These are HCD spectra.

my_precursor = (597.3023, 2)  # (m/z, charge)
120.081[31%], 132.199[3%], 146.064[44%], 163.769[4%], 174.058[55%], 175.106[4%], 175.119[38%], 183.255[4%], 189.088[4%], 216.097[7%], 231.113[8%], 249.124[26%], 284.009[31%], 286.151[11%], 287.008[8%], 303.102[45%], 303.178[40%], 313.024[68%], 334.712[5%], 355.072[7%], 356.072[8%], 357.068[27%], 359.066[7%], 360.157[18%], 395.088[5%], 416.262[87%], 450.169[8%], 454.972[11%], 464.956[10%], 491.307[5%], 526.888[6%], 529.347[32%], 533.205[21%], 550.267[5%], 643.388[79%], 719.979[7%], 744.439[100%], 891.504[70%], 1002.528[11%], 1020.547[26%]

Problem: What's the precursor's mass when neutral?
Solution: The value is 1192.590 Da, the product of (m/z − 1.00728) and 2.

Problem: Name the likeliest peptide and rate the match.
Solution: (+42.01)-MEFTNILQR, probability 0.99

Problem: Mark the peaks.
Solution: 175.119 y1; 303.178 y2; 416.262 y3; 529.347 y4; 643.388 y5; 744.439 y6; 891.504 y7; 1020.547 y8; 174.058 b1; 303.102 b2; 450.169 b3; 286.151 y2-NH3; 533.205 b4-H2O; 146.064 a1; 216.097 int(TN); 231.113 int(FT-H2O); 249.124 int(FT); 120.081 Imm-F

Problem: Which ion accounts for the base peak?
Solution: The signal at m/z 744.439 is annotated y6: the last 6 residues (TNILQR), charge 1+.

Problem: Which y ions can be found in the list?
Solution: y1, y2, y3, y4, y5, y6, y7 and y8.